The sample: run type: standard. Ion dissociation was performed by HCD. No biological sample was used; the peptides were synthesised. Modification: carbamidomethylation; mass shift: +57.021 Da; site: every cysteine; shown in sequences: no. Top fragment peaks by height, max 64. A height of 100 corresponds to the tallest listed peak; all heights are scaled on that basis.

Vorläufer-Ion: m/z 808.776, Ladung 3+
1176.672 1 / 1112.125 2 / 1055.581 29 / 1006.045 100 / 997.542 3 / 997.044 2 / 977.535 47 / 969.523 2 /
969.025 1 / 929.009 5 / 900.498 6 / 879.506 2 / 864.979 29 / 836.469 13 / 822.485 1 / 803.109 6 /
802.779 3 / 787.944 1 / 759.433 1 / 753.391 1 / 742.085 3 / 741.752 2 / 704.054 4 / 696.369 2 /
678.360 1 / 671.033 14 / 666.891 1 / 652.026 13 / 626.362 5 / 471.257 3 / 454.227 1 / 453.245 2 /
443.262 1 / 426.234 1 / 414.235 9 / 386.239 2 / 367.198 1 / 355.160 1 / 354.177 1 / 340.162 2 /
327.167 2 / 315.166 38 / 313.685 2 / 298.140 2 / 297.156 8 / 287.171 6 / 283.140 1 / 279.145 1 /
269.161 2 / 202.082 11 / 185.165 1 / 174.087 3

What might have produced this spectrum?
NSLVGPGAGPGGQRPSLGPVPPLGSR (0.99)

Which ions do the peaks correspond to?
- 626.362: y6
- 313.685: y6^2+
- 822.485: y8
- 879.506: y9
- 1176.672: y12
- 666.891: y13^2+
- 759.433: y15^2+
- 787.944: y16^2+
- 836.469: y17^2+
- 864.979: y18^2+
- 900.498: y19^2+
- 929.009: y20^2+
- 977.535: y21^2+
- 1006.045: y22^2+
- 1055.581: y23^2+
- 704.054: y23^3+
- 1112.125: y24^2+
- 741.752: y24^3+
- 202.082: b2
- 315.166: b3
- 414.235: b4
- 471.257: b5
- 696.369: b8
- 753.391: b9
- 997.044: b22^2+
- 969.025: y21-17^2+
- 997.542: y22-17^2+
- 297.156: b3-18
- 298.140: b3-17
- 453.245: b5-18
- 454.227: b5-17
- 678.360: b8-18
- 174.087: a2
- 287.171: a3
- 386.239: a4
- 443.262: a5
- 802.779: prec-18^3+
- 283.140: internal-GPGA
- 340.162: internal-PGGQ
- 742.085: y24^3+ isotope
- 803.109: prec-18^3+ isotope
- 969.523: y21-17^2+ isotope